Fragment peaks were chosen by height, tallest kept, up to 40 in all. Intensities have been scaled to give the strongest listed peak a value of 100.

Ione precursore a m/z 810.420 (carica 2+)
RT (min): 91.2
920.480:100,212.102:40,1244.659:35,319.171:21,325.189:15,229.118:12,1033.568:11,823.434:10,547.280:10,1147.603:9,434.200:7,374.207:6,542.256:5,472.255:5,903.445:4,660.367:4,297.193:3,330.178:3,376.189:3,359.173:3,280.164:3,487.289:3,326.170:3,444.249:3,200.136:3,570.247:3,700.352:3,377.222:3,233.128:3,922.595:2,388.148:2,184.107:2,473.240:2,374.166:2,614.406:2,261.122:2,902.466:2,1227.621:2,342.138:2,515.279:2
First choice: LDFPNLPYLIDGSR (confidence 0.99)
Monoisotopic mass: 1618.8355 Da
Share of listed intensity explained: 88%
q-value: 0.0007
Annotated peaks:
184.107: int(PN-CO)
212.102: int(PN)
229.118: b2
233.128: int(PY-CO)
261.122: int(PY)
319.171: y3
325.189: int(PNL)
359.173: int(FPN)
374.207: int(LPY)
376.189: b3
434.200: y4
472.255: int(FPNL)
473.240: b4
487.289: int(LPYL)
547.280: y5
570.247: b5-NH3
660.367: y6
823.434: y7
902.466: y8-H2O
903.445: y8-NH3
920.480: y8
1033.568: y9
1147.603: y10
1227.621: y11-NH3
1244.659: y11

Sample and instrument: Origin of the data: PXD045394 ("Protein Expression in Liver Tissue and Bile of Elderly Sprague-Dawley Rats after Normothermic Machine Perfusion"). Source organism: Rattus norvegicus. Sample conditions: strain: Sprague-Dawley; material: liver tissue. Cleavage enzyme: trypsin. The mass spectrometer was impact II.